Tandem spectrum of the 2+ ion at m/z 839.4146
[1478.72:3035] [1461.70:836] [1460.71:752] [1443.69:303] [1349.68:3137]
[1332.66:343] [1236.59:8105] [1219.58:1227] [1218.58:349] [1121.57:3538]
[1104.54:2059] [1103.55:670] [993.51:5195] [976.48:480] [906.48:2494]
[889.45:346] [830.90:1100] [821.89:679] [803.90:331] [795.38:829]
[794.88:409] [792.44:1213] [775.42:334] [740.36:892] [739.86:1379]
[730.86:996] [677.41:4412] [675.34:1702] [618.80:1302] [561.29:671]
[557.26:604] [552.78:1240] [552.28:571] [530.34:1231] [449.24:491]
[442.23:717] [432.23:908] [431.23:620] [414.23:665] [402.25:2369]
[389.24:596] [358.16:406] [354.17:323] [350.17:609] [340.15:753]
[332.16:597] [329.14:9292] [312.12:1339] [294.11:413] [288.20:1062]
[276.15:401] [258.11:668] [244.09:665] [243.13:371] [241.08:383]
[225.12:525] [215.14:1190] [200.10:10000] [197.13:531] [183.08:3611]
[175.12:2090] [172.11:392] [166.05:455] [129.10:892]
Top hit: AQEIDQSNDFKNLR (confidence 99%)
Modifications: none; Intensity explained: 90%; Species: Rattus norvegicus; Precursor neutral mass: 1676.815 Da
What each peak is: 172.11 (a2), 175.12 (y1), 183.08 (b2-NH3), 200.10 (b2), 215.14 (int EI-CO), 225.12 (int EI-H2O), 243.13 (int EI), 244.09 (int DQ), 258.11 (int QE), 288.20 (y2), 312.12 (b3-NH3), 329.14 (b3), 340.15 (int EID-H2O), 358.16 (int EID), 402.25 (y3), 414.23 (a4), 442.23 (b4), 530.34 (y4), 552.28 (y9-H2O++), 552.78 (y9-NH3++), 557.26 (b5), 561.29 (y9++), 618.80 (y10++), 675.34 (y11++), 677.41 (y5), 730.86 (y12-H2O++), 739.86 (y12++), 792.44 (y6), 794.88 (y13-H2O++), 795.38 (y13-NH3++), 803.90 (y13++), 830.90 (prec-NH3++), 889.45 (y7-NH3), 906.48 (y7), 976.48 (y8-NH3), 993.51 (y8), 1103.55 (y9-H2O), 1104.54 (y9-NH3), 1121.57 (y9), 1218.58 (y10-H2O), 1219.58 (y10-NH3), 1236.59 (y10), 1332.66 (y11-NH3), 1349.68 (y11), 1460.71 (y12-H2O), 1461.70 (y12-NH3), 1478.72 (y12)

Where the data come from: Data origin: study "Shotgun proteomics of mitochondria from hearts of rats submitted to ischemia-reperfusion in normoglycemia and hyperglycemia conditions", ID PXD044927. Material from Rattus norvegicus was analysed. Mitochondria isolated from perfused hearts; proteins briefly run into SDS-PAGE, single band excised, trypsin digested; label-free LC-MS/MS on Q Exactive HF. Protein cleavage by trypsin. Instrument | Q Exactive HF.